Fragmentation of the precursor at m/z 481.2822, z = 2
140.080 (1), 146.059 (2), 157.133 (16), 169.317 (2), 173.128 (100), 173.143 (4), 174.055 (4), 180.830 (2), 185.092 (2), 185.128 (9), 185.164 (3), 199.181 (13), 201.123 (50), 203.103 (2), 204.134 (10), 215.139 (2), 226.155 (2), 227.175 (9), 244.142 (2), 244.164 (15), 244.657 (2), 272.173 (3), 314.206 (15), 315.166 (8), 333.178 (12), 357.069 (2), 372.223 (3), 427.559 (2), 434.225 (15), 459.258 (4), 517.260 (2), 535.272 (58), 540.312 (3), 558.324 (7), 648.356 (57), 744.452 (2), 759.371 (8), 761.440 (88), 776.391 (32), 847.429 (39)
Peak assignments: a2 (173.128) | internal-TT-H2O (185.092) | internal-LL-CO (199.181) | b2 (201.123) | internal-TT (203.103) | y2 (204.134) | internal-IT (215.139) | internal-LL (227.175) | b3 (314.206) | y3-H2O (315.166) | y3 (333.178) | y4 (434.225) | y5-H2O (517.260) | y5 (535.272) | y6 (648.356) | y7 (761.440)
Leading candidate: SLLITTEGK 99%
Modified residues: none
Calculated monoisotopic mass: 960.5492 Da
Share of listed intensity explained: 73%
Neutral mass: 960.550 Da
Peptide ends: one end was not made by the enzyme
Stretches of unproven order: S1-L2, G8-K9

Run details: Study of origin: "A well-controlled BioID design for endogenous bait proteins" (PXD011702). Taxon: Homo sapiens. Sample details: strain: HCT116; material: cells; treatment: doxorubicin and biotin; dose: doxorubicin 1 µM; biotin 50 µM; time: 24 h; medium: McCoy's 5A with dialyzed FBS; extract: streptavidin enrichment of biotinylated proteins. Digestion enzyme: trypsin. The instrument was Q Exactive. Peaks come from MaxQuant's processed lists, in which most multiply charged fragments are given as 1+.